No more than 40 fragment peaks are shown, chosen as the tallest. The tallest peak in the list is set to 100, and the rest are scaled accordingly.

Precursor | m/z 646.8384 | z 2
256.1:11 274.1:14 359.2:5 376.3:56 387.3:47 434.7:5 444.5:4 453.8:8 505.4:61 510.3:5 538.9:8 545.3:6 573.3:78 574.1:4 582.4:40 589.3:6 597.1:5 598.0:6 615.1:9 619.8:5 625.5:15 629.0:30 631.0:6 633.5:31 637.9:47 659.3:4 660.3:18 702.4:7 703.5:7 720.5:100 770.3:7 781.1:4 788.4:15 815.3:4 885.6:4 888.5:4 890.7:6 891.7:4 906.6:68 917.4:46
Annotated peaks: 256.1 is b3-H2O, 274.1 is b3, 376.3 is y1, 387.3 is b4, 453.8 is y5 2+, 505.4 is y2, 510.3 is y6 2+, 538.9 is y7 2+, 545.3 is a5, 573.3 is b5, 582.4 is y8 2+, 633.5 is y3, 637.9 is precursor-H2O 2+, 660.3 is b6, 702.4 is y4-H2O, 720.5 is y4, 770.3 is b7-H2O, 788.4 is b7, 888.5 is y5-H2O, 906.6 is y5, 917.4 is b8
Putative peptide: [Acetyl]-SSGLWSQEK[TMT6plex] 99%
Modifications: acetylation on the N-terminus and a TMT 6/10/11-plex tag on K9 | Share of listed intensity explained: 83% | Bond coverage: 8 of 8

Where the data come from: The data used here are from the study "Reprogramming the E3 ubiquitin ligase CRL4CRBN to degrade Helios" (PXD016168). Biological source: Homo sapiens. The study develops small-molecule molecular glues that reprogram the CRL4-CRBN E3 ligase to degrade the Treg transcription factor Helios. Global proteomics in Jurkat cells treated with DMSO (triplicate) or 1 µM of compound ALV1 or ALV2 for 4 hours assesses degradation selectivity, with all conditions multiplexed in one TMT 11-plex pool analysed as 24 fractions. Experimental condition: run type: fraction series; strain: Jurkat; material: cells; health: T-cell acute lymphoblastic leukemia cell line; time: 4 hours; tmt channels: vehicle (DMSO) x3, ALV1 1 µM, ALV2 1 µM; fraction: 7. Protease for the digest: trypsin. Fragmentation: CID; instrument: Orbitrap Fusion Lumos. Fragment m/z values are accurate only to about 0.5.